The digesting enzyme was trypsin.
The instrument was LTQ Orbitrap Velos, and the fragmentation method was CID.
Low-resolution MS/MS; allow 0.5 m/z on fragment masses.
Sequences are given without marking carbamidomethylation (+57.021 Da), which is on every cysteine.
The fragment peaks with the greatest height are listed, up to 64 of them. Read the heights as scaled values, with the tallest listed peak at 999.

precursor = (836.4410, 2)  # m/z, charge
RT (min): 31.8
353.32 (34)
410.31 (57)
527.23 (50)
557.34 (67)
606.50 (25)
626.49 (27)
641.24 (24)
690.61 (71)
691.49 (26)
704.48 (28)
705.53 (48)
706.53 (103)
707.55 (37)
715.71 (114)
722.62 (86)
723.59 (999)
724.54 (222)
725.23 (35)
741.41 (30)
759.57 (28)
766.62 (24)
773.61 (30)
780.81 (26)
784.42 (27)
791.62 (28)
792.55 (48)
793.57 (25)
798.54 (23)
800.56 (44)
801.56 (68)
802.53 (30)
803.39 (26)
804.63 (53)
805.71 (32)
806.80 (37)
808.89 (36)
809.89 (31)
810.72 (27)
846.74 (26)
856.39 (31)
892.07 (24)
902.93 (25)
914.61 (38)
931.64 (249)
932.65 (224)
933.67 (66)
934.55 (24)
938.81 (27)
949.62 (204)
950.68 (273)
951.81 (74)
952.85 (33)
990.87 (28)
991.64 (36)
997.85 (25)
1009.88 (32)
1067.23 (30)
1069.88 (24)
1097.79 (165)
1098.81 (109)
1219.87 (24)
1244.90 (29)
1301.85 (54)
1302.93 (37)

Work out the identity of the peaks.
[(626.49, "y5+"), (723.59, "y6+"), (950.68, "y8+"), (1097.79, "y9+"), (1244.90, "y10+"), (1301.85, "y11+"), (715.71, "y12++"), (722.62, "b6+"), (949.62, "b8+"), (353.32, "b3-H2O+"), (410.31, "b4-H2O+"), (557.34, "b5-H2O+"), (704.48, "b6-H2O+"), (931.64, "b8-H2O+"), (706.53, "y6-NH3+ or y12-H2O++"), (724.54, "y6+ 13C"), (951.81, "y8+ 13C"), (1098.81, "y9+ 13C"), (1302.93, "y11+ 13C")]

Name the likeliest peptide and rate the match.
EIQGFFNIPVDNLR[+10.0083] - 0.99

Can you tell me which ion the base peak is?
mz=723.59; ion=y6+; description=the last 6 residues (PVDNLR), charge 1+

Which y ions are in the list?
y5, y6, y8, y9, y10, y11 and y12.